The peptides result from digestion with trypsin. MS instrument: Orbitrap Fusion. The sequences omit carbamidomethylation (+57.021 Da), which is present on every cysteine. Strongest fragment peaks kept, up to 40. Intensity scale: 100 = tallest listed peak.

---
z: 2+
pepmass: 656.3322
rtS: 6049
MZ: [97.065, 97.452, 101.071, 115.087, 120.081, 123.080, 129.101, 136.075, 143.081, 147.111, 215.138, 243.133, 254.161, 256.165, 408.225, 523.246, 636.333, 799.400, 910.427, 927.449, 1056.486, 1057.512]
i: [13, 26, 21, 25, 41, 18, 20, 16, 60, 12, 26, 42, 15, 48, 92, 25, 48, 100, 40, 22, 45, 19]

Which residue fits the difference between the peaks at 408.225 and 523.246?
Subtraction gives 115.021, which matches the residue mass of aspartate (D) (115.027).

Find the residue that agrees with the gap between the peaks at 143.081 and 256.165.
Gap of 113.084 observed, consistent with residue mass 113.084 for leucine or isoleucine (L/I).

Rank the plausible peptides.
- AALEQYLDGGFK	confident

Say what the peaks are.
immonium Q: 101.071
a2: 115.087
immonium F: 120.081
y1-H2O: 129.101
immonium Y: 136.075
b2: 143.081
y1: 147.111
internal LE-CO: 215.138
internal LE: 243.133
b3: 256.165
y4: 408.225
y5: 523.246
y6: 636.333
y7: 799.400
y8-NH3: 910.427
y8: 927.449
y9: 1056.486

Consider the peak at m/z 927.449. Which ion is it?
The ion y8 gives the peak at m/z 927.449; it corresponds to the last 8 residues (QYLDGGFK), charge 1+.